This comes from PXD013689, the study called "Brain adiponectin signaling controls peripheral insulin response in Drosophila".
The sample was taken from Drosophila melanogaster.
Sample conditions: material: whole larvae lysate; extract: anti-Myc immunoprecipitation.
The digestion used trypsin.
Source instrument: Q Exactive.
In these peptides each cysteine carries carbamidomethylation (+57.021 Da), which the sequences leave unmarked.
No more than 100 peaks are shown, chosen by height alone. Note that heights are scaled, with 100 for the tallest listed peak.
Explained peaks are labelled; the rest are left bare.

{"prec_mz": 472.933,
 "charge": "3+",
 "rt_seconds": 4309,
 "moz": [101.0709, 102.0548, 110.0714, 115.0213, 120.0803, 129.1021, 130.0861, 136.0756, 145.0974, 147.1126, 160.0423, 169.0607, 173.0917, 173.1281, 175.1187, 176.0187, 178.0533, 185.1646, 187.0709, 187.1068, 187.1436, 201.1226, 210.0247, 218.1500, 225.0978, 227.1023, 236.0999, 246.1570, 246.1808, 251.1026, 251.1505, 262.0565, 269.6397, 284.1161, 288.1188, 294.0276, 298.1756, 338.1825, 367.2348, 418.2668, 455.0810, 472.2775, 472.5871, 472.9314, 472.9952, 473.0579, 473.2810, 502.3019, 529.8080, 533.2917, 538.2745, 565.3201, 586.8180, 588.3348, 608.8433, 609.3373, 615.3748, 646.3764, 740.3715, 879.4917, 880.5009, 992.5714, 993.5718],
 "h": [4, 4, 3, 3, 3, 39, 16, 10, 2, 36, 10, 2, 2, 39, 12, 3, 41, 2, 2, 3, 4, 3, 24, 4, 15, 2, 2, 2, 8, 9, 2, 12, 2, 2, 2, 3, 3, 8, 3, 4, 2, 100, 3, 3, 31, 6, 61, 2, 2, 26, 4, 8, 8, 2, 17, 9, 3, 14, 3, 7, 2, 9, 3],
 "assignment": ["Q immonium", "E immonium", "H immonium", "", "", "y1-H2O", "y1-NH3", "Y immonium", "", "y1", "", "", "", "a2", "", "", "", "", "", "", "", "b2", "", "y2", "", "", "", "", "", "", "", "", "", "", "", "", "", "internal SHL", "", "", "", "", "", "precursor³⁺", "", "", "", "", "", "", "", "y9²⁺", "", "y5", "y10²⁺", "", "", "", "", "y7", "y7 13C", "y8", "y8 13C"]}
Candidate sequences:
1) TVSHLYKEQLAK (prob. 99%)
Modified residues: none
Elemental formula: C64H105N17O19
Calculated monoisotopic mass: 1415.7773 Da
Intensity explained: 32%
Bond coverage: 7 of 11